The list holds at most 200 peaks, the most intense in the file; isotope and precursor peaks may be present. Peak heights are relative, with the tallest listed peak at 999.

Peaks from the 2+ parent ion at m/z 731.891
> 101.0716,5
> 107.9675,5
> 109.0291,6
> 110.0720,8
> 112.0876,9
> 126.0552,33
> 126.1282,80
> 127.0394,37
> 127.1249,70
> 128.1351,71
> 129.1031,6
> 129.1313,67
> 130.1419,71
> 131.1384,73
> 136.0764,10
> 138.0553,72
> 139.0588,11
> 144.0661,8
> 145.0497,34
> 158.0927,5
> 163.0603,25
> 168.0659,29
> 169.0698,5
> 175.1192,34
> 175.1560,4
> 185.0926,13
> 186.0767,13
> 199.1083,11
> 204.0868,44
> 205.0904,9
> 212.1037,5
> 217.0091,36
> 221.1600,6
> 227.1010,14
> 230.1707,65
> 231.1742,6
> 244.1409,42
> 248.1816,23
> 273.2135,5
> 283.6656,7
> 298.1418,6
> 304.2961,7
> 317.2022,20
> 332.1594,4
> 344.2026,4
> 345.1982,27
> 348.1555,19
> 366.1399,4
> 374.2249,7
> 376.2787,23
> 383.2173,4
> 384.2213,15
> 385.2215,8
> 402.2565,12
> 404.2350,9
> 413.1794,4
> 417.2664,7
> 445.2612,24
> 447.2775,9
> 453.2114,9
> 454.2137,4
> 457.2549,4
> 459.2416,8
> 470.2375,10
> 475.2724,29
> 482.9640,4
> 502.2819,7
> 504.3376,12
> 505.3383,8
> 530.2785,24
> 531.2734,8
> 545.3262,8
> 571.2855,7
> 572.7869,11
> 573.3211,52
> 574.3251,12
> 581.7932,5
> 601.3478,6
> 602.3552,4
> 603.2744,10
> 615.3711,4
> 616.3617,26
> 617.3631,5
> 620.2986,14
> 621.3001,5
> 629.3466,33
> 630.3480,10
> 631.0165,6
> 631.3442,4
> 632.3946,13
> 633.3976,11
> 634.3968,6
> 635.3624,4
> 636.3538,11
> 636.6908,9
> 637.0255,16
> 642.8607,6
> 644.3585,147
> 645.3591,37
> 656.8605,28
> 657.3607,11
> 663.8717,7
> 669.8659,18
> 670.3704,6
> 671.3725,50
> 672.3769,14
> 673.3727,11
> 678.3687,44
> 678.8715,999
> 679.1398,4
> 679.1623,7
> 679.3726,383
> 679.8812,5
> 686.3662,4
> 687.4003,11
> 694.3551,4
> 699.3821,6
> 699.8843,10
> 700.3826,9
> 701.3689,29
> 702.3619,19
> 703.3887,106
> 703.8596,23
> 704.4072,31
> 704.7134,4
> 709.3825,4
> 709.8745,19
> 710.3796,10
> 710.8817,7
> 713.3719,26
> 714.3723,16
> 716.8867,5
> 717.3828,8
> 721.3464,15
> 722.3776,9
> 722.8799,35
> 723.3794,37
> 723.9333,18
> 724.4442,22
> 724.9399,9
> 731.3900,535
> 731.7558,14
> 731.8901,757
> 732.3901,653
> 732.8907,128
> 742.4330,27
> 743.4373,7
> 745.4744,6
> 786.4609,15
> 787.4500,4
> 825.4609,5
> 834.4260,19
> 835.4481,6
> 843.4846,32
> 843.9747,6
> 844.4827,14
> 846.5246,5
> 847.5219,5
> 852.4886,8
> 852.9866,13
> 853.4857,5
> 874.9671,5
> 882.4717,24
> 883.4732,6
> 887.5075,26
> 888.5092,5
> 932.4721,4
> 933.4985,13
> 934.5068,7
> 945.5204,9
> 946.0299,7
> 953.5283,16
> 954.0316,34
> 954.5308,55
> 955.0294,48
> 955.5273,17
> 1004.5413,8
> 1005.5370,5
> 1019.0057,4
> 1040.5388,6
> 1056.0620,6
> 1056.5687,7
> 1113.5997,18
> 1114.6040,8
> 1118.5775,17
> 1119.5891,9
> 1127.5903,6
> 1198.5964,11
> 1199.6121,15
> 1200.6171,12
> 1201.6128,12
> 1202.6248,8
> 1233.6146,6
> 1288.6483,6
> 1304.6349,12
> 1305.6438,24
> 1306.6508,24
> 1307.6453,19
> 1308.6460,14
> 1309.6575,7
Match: (+229.16)-DNAVITPSSSSR
Estimated probability: 0.90
Modified residues: a TMT 6/10/11-plex tag on the N-terminus | Taxon: Rattus norvegicus | Observed mass: 1461.767 Da
Peak assignments: y1 (175.1192); y6 (620.2986); y7 (721.3464); y8 (834.4260); y9 (933.4985); y10 (1004.5413); y11 (1118.5775); b1 (345.1982); b2 (459.2416); b3 (530.2785); b4 (629.3466); b5 (742.4330); b6 (843.4846); b10 (1201.6128); b11 (1288.6483); y1-NH3 (158.0927); y2-H2O (244.1409); y3-NH3 (332.1594); y6-NH3 (603.2744); b6-H2O (825.4609); a1 (317.2022); a3 (502.2819); a4 (601.3478); parent-H2O++ (722.8799); parent-NH3++ (723.3794); parent++ (731.8901); Imm-R-NH3 (112.0876); tag ion (230.1707); reporter (126.1282); reporter (127.1249); reporter (128.1351); reporter (129.1313); reporter (130.1419); reporter (131.1384); tag ion M+1 (231.1742); a4 M+1 (602.3552); y6 M+1 (621.3001); b4 M+1 (630.3480); parent++ M+1 (732.3901); parent++ M+2 (732.8907); b5 M+1 (743.4373); b6 M+1 (844.4827); y9 M+1 (934.5068); y10 M+1 (1005.5370); y11 M+1 (1119.5891); b10 M+1 (1202.6248)

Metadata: The sample is from Rattus norvegicus. Recorded for this sample: material: adenohypophysis; multiplexed conditions: negative control and GnRH (gonadorelin) treated. Digested with trypsin. Run on Q Exactive HF, fragmented with HCD.